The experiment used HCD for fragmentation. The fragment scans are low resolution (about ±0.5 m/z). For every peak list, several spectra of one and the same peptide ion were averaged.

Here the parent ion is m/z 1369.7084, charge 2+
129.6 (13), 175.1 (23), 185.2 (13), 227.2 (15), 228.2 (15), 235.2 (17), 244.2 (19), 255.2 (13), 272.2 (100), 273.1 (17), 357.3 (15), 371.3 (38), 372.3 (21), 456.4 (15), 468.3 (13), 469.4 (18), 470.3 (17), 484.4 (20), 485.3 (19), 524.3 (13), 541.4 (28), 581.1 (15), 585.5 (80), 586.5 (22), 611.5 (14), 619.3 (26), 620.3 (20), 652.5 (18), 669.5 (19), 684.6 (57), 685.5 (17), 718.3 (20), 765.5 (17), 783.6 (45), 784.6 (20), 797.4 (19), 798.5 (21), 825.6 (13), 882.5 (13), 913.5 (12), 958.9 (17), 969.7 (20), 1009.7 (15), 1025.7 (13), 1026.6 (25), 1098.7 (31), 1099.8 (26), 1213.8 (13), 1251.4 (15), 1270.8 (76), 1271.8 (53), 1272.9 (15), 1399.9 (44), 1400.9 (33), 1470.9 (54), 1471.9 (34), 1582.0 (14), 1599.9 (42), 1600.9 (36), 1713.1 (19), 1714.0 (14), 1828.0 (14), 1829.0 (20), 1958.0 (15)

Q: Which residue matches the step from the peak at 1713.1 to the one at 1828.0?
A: Gap 114.9: aspartate (D), residue mass 115.0.

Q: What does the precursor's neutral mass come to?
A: Mass (neutral) 2737.402 Da, computed as (m/z − 1.00728) × 2.

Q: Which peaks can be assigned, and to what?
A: y1 at 175.1; b2 at 185.2; y2-NH3 at 255.2; y2 at 272.2; y3 at 371.3; y4 at 484.4; b5-NH3 at 524.3; b5 at 541.4; y5 at 585.5; y5 isotope at 586.5; b6-NH3 at 652.5; b6 at 669.5; y6 at 684.6; y6 isotope at 685.5; b7-NH3 at 765.5; y7 at 783.6; y7 isotope at 784.6; y8 at 882.5; y9 at 969.7; b9-NH3 at 1009.7; b9 at 1026.6; y10 at 1098.7; y11 at 1213.8; y12 at 1270.8; y12 isotope at 1271.8; y13 at 1399.9; y13 isotope at 1400.9; y14 at 1470.9; y14 isotope at 1471.9; y15-H2O at 1582.0; y15 at 1599.9; y15 isotope at 1600.9; y16 at 1713.1; y16 isotope at 1714.0; y17 at 1828.0

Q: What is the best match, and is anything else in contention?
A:
* LALNEQLEDLEAEGDESVVVTLVPR | confident, 99%

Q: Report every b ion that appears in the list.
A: b2, b5, b6 and b9.

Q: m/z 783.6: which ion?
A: Identity of m/z 783.6: y7 - the last 7 residues (VVTLVPR), charge 1+.